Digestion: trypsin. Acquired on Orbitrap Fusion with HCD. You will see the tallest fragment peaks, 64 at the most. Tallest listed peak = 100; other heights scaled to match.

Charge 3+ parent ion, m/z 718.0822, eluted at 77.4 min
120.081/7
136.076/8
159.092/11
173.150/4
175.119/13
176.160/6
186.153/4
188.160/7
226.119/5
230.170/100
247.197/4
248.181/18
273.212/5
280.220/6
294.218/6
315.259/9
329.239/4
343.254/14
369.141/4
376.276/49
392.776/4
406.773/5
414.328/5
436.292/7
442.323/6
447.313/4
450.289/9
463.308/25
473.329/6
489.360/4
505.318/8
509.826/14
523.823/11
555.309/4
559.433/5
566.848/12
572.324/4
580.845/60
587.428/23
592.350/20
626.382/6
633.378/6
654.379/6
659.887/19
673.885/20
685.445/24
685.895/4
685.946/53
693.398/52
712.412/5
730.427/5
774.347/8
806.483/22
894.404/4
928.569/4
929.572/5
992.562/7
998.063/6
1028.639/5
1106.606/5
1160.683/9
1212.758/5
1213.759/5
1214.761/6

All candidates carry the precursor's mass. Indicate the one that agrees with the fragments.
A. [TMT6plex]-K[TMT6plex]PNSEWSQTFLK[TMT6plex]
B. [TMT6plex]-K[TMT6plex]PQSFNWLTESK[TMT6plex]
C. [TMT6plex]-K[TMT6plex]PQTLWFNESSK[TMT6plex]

Candidate B: [TMT6plex]-K[TMT6plex]PQSFNWLTESK[TMT6plex].

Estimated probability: 0.99
Assigned peaks: imm F at 120.081, imm W at 159.092, internal PQ at 226.119, intact tag at 230.170, b1++ at 294.218, y1 at 376.276, b3++ at 406.773, b4++ at 450.289, y2 at 463.308, b5++ at 523.823, a1 at 559.433, b6++ at 580.845, b1 at 587.428, y3 at 592.350, b7++ at 673.885, y4 at 693.398, precursor-NH3+++ at 712.412, b8++ at 730.427, y5 at 806.483, y6 at 992.562, b5-H2O at 1028.639, y7 at 1106.606, b6 at 1160.683